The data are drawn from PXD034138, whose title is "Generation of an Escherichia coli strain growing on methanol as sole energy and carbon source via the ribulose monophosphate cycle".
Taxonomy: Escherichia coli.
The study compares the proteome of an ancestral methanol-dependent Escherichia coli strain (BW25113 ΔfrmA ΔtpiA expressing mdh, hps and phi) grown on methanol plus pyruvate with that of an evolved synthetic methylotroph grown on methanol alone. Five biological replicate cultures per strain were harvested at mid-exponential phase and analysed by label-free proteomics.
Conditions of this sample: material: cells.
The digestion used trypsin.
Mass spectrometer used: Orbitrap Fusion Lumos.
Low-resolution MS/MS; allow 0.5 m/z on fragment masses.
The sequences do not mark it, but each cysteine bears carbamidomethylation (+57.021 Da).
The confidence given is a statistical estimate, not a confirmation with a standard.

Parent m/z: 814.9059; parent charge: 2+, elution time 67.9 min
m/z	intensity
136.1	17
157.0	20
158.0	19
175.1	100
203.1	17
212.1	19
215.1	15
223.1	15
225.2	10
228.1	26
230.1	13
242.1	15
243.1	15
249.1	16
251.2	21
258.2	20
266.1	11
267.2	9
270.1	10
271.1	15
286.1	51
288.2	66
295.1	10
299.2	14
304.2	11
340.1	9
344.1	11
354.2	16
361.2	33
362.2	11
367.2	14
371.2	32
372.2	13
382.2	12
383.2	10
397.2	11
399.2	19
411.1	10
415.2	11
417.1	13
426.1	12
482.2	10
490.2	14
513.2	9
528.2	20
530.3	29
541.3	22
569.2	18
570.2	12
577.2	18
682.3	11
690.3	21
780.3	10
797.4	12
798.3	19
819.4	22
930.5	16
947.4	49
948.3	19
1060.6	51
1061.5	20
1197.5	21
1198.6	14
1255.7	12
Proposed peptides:
  AMTQHLQEISESVR (confidence 99%)
Formula: C67H113N21O24S
Share of listed intensity explained: 42%
Backbone bonds with an ion: 11 of 13
Protein: Uncharacterized HTH-type transcriptional regulator YdfH (ydfH, P0ACM3)
Organism: Escherichia coli
Order not shown by the fragments: A1-M2, S12-V13
Interpreted peaks:
136.1	17	none
157.0	20	none
158.0	19	none
175.1	100	y1
203.1	17	b2
212.1	19	none
215.1	15	none
223.1	15	none
225.2	10	none
228.1	26	none
230.1	13	none
242.1	15	none
243.1	15	none
249.1	16	none
251.2	21	none
258.2	20	none
266.1	11	none
267.2	9	none
270.1	10	none
271.1	15	none
286.1	51	b3-H2O
288.2	66	none
295.1	10	none
299.2	14	none
304.2	11	b3
340.1	9	none
344.1	11	y3-NH3
354.2	16	none
361.2	33	y3
362.2	11	y3 isotope
367.2	14	none
371.2	32	none
372.2	13	none
382.2	12	none
383.2	10	none
397.2	11	none
399.2	19	none
411.1	10	none
415.2	11	b4-NH3
417.1	13	none
426.1	12	none
482.2	10	none
490.2	14	y4
513.2	9	none
528.2	20	none
530.3	29	none
541.3	22	none
569.2	18	b5
570.2	12	none
577.2	18	y5
682.3	11	b6
690.3	21	y6
780.3	10	none
797.4	12	none
798.3	19	none
819.4	22	y7
930.5	16	none
947.4	49	y8
948.3	19	y8 isotope
1060.6	51	y9
1061.5	20	y9 isotope
1197.5	21	y10
1198.6	14	y10 isotope
1255.7	12	none